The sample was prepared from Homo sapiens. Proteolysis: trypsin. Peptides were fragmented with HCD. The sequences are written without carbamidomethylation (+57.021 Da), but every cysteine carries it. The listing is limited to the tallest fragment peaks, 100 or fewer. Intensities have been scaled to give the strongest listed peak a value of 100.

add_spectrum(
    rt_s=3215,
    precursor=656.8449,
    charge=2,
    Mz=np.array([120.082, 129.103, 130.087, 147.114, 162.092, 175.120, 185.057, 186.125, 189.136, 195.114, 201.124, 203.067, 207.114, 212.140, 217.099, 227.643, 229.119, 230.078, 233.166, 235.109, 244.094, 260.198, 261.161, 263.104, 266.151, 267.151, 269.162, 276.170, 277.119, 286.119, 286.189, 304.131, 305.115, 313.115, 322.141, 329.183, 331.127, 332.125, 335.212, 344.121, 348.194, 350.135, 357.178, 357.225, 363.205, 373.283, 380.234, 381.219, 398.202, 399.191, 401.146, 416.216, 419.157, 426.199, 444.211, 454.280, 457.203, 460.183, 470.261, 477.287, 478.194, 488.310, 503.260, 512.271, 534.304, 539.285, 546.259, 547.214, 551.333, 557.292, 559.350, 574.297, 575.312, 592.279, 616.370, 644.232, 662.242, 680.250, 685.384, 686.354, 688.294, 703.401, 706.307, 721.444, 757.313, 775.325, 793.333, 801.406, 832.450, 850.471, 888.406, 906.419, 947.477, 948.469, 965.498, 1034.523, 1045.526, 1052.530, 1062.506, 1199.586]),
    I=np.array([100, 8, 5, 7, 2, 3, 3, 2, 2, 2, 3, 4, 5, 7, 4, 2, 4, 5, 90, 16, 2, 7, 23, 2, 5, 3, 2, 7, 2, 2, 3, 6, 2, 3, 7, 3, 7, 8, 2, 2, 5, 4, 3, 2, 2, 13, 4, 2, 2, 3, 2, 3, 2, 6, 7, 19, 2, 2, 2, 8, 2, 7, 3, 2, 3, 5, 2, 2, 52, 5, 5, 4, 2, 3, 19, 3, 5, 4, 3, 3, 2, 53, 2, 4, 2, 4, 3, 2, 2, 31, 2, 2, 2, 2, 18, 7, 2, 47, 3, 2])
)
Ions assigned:
| m/z | ion |
|---|---|
| 147.114 | y1+ +K |
| 260.198 | y2+ +L |
| 373.283 | y3+ +L |
| 488.310 | y4+ +D |
| 559.350 | y5+ +A |
| 616.370 | y6+ +G |
| 703.401 | y7+ +S |
| 850.471 | y8+ +F |
| 965.498 | y9+ +N(deam) |
| 1052.530 | y10+ +S |
| 261.161 | b2+ +LF |
| 348.194 | b3+ +S |
| 129.103 | y1-H2O+ |
| 130.087 | y1-NH3+ |
| 685.384 | y7-H2O+ |
| 948.469 | y9-NH3+ |
| 1034.523 | y10-H2O+ |
| 592.279 | b5-H2O+ |
| 233.166 | a2+ |
| 185.057 | int(SN(deam)-H2O) |
| 201.124 | int(DL-CO) |
| 203.067 | int(SN(deam)) |
| 207.114 | int(FS-CO) |
| 217.099 | int(FS-H2O) |
| 229.119 | int(DL) |
| 235.109 | int(FS) |
| 244.094 | int(GAD) |
| 263.104 | int(N(deam)F) |
| 331.127 | int(SGAD) |
| 332.125 | int(FSN(deam)-H2O) |
| 350.135 | int(FSN(deam)) |
| 357.178 | int(GADL) |
| 120.082 | immonium F |
Suggested sequence: LFSN(deam)FSGADLLK
Posterior probability: 99%
Source protein: Upstream-binding protein 1 (UBP1, Q9NZI7)
Protein positions: 388-399
Organism: Homo sapiens
Measured neutral mass: 1311.675 Da